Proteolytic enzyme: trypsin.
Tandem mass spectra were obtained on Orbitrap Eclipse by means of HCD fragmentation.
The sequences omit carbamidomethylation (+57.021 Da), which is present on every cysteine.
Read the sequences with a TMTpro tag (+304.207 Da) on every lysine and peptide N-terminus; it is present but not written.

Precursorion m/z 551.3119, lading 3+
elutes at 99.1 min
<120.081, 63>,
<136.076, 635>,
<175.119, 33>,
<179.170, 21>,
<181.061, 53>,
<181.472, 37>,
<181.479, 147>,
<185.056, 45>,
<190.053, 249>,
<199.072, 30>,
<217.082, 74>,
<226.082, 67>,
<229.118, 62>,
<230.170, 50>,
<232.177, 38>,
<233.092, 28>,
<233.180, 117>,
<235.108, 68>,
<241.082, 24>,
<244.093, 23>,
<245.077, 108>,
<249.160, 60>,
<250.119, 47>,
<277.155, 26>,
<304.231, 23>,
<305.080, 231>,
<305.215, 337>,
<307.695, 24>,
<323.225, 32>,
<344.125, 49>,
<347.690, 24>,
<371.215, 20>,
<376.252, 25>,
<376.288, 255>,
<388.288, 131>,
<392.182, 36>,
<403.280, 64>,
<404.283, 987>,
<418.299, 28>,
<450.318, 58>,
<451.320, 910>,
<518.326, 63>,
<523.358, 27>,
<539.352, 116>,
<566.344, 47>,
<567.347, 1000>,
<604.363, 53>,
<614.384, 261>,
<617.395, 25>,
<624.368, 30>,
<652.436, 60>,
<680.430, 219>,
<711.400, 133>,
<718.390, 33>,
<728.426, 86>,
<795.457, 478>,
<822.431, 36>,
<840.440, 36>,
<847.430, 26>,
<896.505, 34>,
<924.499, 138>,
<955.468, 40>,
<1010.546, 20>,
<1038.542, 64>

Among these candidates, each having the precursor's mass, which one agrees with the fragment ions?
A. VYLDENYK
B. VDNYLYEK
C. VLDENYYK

A
b and y ions matched in the spectrum: 10 for A, 2 for B and 5 for C.

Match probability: 99%
Fragment annotation:
* 136.076 = immonium Y
* 217.082 = internal DE-CO
* 226.082 = internal EN-H2O
* 229.118 = internal LD
* 244.093 = internal EN
* 245.077 = internal DE
* 249.160 = internal YL-CO
* 277.155 = internal YL
* 305.215 = cleaved tag
* 307.695 = y2^2
* 376.288 = a1
* 392.182 = internal YLD
* 404.283 = b1
* 451.320 = y1
* 539.352 = a2
* 567.347 = b2
* 614.384 = y2
* 652.436 = a3
* 680.430 = b3
* 711.400 = y3-NH3
* 728.426 = y3
* 795.457 = b4
* 840.440 = y4-NH3
* 896.505 = a5
* 924.499 = b5
* 955.468 = y5-NH3
* 1010.546 = a6
* 1038.542 = b6